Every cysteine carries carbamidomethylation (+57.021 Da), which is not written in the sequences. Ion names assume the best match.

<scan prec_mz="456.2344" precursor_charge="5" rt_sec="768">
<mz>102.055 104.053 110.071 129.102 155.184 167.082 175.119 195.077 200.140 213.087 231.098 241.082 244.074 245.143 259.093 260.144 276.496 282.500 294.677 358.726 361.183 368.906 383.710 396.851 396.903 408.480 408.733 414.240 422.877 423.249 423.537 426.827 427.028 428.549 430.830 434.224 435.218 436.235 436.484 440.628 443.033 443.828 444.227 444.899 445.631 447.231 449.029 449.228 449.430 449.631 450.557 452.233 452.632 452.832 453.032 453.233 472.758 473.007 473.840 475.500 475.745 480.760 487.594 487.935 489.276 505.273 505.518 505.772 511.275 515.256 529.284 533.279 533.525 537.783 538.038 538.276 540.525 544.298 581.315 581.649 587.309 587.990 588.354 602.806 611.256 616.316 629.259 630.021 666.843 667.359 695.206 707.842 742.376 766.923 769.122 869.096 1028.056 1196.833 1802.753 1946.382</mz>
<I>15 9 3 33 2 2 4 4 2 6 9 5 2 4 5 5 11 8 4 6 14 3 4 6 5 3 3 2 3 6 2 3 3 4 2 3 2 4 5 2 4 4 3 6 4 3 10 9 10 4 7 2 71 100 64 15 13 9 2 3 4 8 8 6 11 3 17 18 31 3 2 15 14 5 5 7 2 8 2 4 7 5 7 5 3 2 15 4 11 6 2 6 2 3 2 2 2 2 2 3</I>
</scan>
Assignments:
- 175.119: y1
- 361.183: y3
- 489.276: y4
- 245.143: y4++
- 588.354: y5
- 294.677: y5++
- 358.726: y6++
- 423.249: y7++
- 282.500: y7+++
- 480.760: y8++
- 538.276: y9++
- 666.843: y11++
- 444.899: y11+++
- 487.594: y12+++
- 511.275: y13+++
- 544.298: y14+++
- 587.309: y15+++
- 630.021: y16+++
- 259.093: b2
- 414.240: y7-H2O++
- 241.082: b2-H2O
- 629.259: b5-H2O
- 707.842: b12-H2O++
- 102.055: a1
- 231.098: a2
- 452.632: prec-H2O^5
- 452.832: prec-NH3^5
- 200.140: int AK
- 260.144: int MK
- 104.053: imm M
- 453.032: prec-NH3^5 isotope
- 453.233: prec-NH3^5 2nd isotope
Peptide: EEMKEVAKKEDDEKVKGER [99%]
Elemental formula: C94H161N27O36S | Calculated monoisotopic mass: 2276.1318 Da | Share of listed intensity explained: 58% | Bond coverage: 15 of 18 | Protein match: Leiomodin-1 (LMOD1, P29536) | Species: Homo sapiens | Precursor neutral mass: 2276.136 Da

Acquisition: Species: Homo sapiens. Protease: trypsin. For these spectra the fragmentation method was HCD.